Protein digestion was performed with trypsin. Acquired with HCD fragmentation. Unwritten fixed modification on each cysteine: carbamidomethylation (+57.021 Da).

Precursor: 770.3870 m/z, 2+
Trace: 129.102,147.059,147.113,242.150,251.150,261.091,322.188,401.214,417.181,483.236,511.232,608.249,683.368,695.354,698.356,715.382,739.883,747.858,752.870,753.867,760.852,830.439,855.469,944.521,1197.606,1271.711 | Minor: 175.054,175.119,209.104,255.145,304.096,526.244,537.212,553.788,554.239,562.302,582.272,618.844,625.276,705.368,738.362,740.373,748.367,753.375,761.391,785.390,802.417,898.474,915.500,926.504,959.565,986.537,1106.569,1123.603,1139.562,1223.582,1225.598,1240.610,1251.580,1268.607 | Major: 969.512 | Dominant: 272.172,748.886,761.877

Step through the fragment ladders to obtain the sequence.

Precursor m/z = 770.3870, charge = 2+, neutral mass = 1538.759 Da.

y series (read from the C-terminus; start 19.018, water plus a proton):
y1 175.119: +156.101 = R
y2 272.172: +97.053 = P
y3 401.214: +129.042 = E
y? 715.382: +314.168 = a gap (could be K + W, in either order)
y? 802.417: +87.035 = S
y? 915.500: +113.083 = L/I
y? 986.537: +71.037 = A
y? 1123.603: +137.066 = H
From the final y ion to the full peptide (MH+): 416.16 = a gap, left open

b series, N-terminal end first, starting from the mass of a proton (1.007):
b? 175.054: +174.047 = a mass that would fit S + S
b? 304.096: +129.042 = E
b? 417.181: +113.085 = L/I
b? 554.239: +137.058 = H
b? 625.276: +71.037 = A
b? 738.362: +113.086 = L/I
b? 1139.562: +401.200 = a gap, left open
b? 1268.607: +129.045 = E
Subtract the last b ion from the whole peptide (MH+, less water): 253.15 = a gap (could be P + R, in either order)

Together the steps give [gap 174.047]ELHALS[gap 314.168]EPR, with each open stretch written as its mass. I and L are not distinguished.

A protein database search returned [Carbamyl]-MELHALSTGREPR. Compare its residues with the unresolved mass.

Gap 174.047 -> [Carbamyl]-M (174.046)
Gap 314.168 -> TGR (314.170)
The whole peptide comes to 1538.762 Da, against 1538.759 measured.

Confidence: 99%
Labelled peaks: a1 = 147.059, b1 = 175.054, y1 = 175.119, int HA = 209.104, int LH = 251.150, y2-NH3 = 255.145, y2 = 272.172, b2 = 304.096, int LHA = 322.188, y3 = 401.214, b3 = 417.181, a4 = 526.244, y10-NH3²⁺ = 553.788, b4 = 554.239, y10²⁺ = 562.302, y11²⁺ = 618.844, b5 = 625.276, y12²⁺ = 683.368, y6-NH3 = 698.356, y6 = 715.382, b6 = 738.362, p-H2O²⁺ = 761.391, p-NH3²⁺ = 761.877, y7-NH3 = 785.390, y7 = 802.417, y8-NH3 = 898.474, y8 = 915.500, y9-NH3 = 969.512, y9 = 986.537, y10-NH3 = 1106.569, y10 = 1123.603, b10 = 1139.562, a11 = 1240.610, b11-NH3 = 1251.580, b11 = 1268.607